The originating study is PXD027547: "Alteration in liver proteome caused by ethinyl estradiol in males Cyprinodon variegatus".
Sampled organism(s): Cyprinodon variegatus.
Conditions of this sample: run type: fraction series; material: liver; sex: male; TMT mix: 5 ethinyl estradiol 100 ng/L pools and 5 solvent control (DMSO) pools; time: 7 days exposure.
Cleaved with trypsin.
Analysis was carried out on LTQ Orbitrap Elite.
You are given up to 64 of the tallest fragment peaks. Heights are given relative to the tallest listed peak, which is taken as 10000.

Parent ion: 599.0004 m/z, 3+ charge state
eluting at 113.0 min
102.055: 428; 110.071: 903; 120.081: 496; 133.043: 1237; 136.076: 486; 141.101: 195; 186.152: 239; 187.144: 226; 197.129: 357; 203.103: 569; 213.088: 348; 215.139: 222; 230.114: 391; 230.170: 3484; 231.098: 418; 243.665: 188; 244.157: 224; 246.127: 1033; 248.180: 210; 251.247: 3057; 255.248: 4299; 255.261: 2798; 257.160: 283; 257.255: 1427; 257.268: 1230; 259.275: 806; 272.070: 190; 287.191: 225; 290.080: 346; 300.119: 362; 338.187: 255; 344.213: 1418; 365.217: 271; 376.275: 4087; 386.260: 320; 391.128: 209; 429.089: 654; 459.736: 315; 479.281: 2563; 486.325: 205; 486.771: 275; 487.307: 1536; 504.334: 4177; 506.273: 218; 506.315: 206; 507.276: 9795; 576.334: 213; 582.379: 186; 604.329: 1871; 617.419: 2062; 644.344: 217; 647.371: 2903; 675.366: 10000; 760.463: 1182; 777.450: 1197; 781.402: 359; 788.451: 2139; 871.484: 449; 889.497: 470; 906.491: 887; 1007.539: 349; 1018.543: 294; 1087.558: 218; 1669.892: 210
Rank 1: (tmt)-GGYPALTEC(cam)LQK(tmt) (confident)
Modifications: a TMT 6/10/11-plex tag on the N-terminus, carbamidomethylation on C9 and a TMT 6/10/11-plex tag on K12
Elemental formula: C74[13C]8H133N17[15N]2O23S
Theoretical neutral mass: 1793.9752 Da
Precursor mass error: +2.3 ppm
Cleavages seen: 11 of 11
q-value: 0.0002
Source protein: Nipsnap homolog 1 (C. elegans) (A0A3Q2EI40)
Neutral mass: 1793.979 Da
Stretches of unproven order: none
Assigned peaks: 102.055 (Imm-E), 133.043 (Imm-C(cam)), 136.076 (Imm-Y), 187.144 (internal LT-CO), 197.129 (internal LT-H2O), 203.103 (internal TE-CO), 213.088 (internal TE-H2O), 215.139 (internal LT), 230.170 (whole tag), 231.098 (internal TE), 244.157 (y2-NH3^2), 272.070 (internal EC(cam)-H2O), 287.191 (b1), 290.080 (internal EC(cam)), 344.213 (b2), 376.275 (y1), 391.128 (internal TEC(cam)), 479.281 (a3), 486.325 (y2-H2O), 487.307 (y2-NH3), 504.334 (y2), 507.276 (b3), 576.334 (a4), 604.329 (b4), 617.419 (y3), 647.371 (a5), 675.366 (b5), 777.450 (y4), 788.451 (b6), 871.484 (b7-H2O), 889.497 (b7), 906.491 (y5), 1007.539 (y6), 1018.543 (b8)